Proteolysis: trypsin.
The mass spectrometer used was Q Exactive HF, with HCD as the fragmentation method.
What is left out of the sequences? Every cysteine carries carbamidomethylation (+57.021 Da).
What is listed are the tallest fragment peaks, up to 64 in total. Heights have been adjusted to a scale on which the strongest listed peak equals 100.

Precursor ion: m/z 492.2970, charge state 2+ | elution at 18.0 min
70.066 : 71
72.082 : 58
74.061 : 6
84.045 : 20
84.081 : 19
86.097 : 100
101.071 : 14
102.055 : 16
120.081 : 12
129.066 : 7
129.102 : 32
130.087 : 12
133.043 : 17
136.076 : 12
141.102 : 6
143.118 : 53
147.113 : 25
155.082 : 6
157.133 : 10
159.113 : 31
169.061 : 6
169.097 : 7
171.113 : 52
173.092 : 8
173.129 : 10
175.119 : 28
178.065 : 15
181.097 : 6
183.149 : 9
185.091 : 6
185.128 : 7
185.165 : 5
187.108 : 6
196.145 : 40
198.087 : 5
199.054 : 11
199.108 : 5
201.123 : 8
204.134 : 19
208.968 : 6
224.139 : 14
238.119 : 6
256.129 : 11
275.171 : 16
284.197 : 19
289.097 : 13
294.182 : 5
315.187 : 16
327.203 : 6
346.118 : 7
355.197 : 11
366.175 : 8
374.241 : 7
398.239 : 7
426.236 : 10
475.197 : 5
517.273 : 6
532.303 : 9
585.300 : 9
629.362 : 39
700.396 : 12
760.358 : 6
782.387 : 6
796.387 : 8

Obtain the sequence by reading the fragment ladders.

Precursor m/z = 492.2970, charge = 2+, neutral mass = 982.579 Da.

From a start of water plus a proton (19.018), the y ions read from the C-terminal end:
y1 147.113: +128.095 = K
y2 204.134: +57.021 = G
y3 275.171: +71.037 = A
y4 374.241: +99.070 = V
y6 532.303: +158.062 = a gap that fits A + S, or G + T (order open)
y7 629.362: +97.059 = P
y8 700.396: +71.034 = A
Mass difference, last y ion to MH+: 283.19 = an unread stretch

The b ladder begins at 1.007 (a proton) and is read from the N-terminus:
b2 171.113: +170.106 = a gap that fits A + V, or G + L/I (order open)
b3 284.197: +113.084 = L/I

Together the steps give <gap 170.106>LAP<gap 158.062>VAGK, with each open stretch written as its mass. L = Leu or Ile.

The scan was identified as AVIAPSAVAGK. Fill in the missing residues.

AV accounts for the 170.106 gap (calc. 170.106).
SA accounts for the 158.062 gap (calc. 158.069).
Its calculated mass is 982.581 Da, and the precursor gives 982.579.

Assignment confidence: 99%
Fragment annotation: 147.113: y1 | 204.134: y2 | 275.171: y3 | 374.241: y4 | 532.303: y6 | 629.362: y7 | 315.187: y7^2+ | 700.396: y8 | 171.113: b2 | 284.197: b3 | 129.102: y1-18 | 130.087: y1-17 | 187.108: y2-17 | 398.239: y9-18^2+ | 143.118: a2 | 101.071: internal AG-28 | 129.066: internal AG | 141.102: internal AP-28 | 157.133: internal IA-28 | 169.097: internal AP | 185.091: internal PS | 185.128: internal IA | 238.119: internal APS-18 | 256.129: internal APS | 355.197: internal PSAV | 426.236: internal PSAVA | 70.066: immonium P | 72.082: immonium V | 84.081: immonium K-17 | 86.097: immonium L/I